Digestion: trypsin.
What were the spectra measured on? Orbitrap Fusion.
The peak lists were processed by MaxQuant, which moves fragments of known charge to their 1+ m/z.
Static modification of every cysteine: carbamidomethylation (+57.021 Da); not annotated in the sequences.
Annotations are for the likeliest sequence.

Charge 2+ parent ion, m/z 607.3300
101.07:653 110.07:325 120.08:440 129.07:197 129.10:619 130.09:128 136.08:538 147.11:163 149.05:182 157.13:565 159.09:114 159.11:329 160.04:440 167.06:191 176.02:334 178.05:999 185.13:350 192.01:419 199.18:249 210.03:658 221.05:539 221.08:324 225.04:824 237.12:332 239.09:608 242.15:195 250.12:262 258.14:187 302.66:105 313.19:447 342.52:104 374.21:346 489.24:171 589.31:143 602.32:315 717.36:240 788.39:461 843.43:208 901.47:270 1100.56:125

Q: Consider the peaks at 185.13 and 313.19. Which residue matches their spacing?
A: Delta = 128.06; match: glutamine (Q) (residue mass 128.06).

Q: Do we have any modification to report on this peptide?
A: Nope.

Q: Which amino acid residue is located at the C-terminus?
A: Arginine, symbol R.

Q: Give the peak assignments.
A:
m/z 101.07: imm Q
m/z 157.13: a2
m/z 788.39: y7
m/z 313.19: b3
m/z 185.13: b2
m/z 374.21: y3
m/z 602.32: y5
m/z 901.47: y8
m/z 717.36: y6
m/z 489.24: y4

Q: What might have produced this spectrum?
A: ALQLADIDAQR
Match probability: 0.99

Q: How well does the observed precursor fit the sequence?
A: Referenced to the computed m/z of 607.3304, the error is -0.7 ppm.

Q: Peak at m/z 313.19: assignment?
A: m/z 313.19 is due to b3, that is, the first 3 residues (ALQ), charge 1+.